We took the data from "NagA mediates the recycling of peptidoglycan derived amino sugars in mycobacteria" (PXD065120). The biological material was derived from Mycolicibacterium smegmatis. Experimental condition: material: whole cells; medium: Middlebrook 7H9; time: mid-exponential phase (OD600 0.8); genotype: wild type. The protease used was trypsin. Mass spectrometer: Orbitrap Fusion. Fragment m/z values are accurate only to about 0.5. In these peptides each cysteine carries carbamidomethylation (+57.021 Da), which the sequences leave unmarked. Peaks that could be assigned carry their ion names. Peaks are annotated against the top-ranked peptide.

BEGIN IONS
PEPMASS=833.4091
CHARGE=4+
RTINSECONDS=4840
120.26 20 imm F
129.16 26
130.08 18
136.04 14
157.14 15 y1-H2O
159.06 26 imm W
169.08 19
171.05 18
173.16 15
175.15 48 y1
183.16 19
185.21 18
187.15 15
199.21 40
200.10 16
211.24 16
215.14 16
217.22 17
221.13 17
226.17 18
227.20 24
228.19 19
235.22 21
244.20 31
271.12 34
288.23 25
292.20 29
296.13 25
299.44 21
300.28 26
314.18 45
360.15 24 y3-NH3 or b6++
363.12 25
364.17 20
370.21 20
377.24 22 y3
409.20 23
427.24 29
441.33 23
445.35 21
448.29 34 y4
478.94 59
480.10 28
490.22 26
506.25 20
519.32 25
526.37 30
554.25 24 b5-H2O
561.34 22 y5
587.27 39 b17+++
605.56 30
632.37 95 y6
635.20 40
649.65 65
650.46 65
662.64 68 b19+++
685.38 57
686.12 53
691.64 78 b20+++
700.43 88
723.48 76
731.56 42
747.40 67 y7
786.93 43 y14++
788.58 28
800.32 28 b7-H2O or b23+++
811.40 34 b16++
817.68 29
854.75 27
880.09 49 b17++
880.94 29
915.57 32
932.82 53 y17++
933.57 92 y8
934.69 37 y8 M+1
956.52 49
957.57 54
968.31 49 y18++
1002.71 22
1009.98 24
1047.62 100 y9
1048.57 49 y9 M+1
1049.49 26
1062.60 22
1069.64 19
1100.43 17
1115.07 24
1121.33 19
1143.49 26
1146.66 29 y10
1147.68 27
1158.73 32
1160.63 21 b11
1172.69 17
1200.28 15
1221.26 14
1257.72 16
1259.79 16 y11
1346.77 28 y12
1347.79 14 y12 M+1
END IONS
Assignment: GM(ox)THEFVVVSGHVAPGHPESLVNWDALAAMR, probability 99%
Elemental formula: C147H224N42O43S2
Precursor mass error: -0.0 ppm
Cleavages seen: 16 of 30
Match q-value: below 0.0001
Neutral mass: 3329.607 Da
Residues whose order the peaks leave open: G1-G11, H12-V13, P15-G16, P18-E19, A29-M30